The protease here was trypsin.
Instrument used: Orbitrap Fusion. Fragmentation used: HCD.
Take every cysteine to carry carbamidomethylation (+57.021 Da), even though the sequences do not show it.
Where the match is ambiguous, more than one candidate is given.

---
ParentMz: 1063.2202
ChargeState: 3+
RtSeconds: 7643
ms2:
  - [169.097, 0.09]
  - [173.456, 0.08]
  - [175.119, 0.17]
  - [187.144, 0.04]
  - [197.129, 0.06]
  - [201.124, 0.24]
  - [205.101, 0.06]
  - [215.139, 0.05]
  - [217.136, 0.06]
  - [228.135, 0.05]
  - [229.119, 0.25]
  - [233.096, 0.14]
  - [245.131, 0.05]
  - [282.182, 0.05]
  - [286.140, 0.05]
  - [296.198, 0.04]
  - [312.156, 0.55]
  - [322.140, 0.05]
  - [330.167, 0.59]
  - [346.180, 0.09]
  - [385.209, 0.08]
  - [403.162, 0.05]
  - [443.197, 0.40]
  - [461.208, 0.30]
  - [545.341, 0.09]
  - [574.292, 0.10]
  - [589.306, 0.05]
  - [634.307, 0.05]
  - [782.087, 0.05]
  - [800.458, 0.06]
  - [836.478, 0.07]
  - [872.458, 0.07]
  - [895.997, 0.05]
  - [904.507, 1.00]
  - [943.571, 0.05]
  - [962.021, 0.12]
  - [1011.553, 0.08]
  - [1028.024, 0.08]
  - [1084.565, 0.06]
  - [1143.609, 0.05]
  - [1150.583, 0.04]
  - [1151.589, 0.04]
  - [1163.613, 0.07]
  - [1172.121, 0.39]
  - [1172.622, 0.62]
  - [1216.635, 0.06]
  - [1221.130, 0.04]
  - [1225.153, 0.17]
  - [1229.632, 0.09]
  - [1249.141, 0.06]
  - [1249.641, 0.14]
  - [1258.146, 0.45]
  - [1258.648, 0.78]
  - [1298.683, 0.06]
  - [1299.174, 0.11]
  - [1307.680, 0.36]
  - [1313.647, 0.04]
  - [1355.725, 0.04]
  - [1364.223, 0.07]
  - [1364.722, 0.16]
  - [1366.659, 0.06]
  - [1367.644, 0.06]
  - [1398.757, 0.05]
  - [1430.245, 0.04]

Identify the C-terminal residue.
It is arginine (R).

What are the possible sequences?
DITMIVGN(deam)GYTVDHAAITLEELRESAVLR, 98%

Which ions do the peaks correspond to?
175.119 (y1); 187.144 (internal IT-CO); 197.129 (internal IT-H2O); 201.124 (a2); 205.101 (internal TM-CO); 215.139 (internal IT); 217.136 (internal MI-CO); 229.119 (b2); 233.096 (internal TM); 245.131 (internal MI); 312.156 (b3-H2O); 322.140 (internal GYT); 330.167 (b3); 346.180 (internal ITM); 385.209 (internal IVGN(deam)); 443.197 (b4-H2O); 461.208 (b4); 545.341 (y5); 574.292 (b5); 800.458 (y14 2+); 895.997 (y16-NH3 2+); 904.507 (y16 2+); 943.571 (y8); 962.021 (y17 2+); 1011.553 (y18 2+); 1143.609 (y20 2+); 1163.613 (y21-NH3 2+); 1172.121 (y21 2+); 1172.622 (y21 2+ isotope); 1221.130 (y22-NH3 2+); 1229.632 (y22 2+); 1249.641 (y23-NH3 2+); 1258.146 (y23 2+); 1258.648 (y23 2+ isotope); 1298.683 (y24-H2O 2+); 1299.174 (y24-NH3 2+); 1307.680 (y24 2+); 1313.647 (b24-NH3 2+); 1364.223 (y25 2+); 1364.722 (y25 2+ isotope); 1398.757 (y12-NH3)

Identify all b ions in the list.
b2, b3, b4 and b5.

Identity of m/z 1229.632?
Assignment for m/z 1229.632: y22 2+, i.e. the last 22 residues (NGYTVDHAAITLEELRESAVLR), charge 2+.

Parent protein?
L-erythro-3,5-diaminohexanoate dehydrogenase (kdd, Q8RHX3), residues 309 to 337.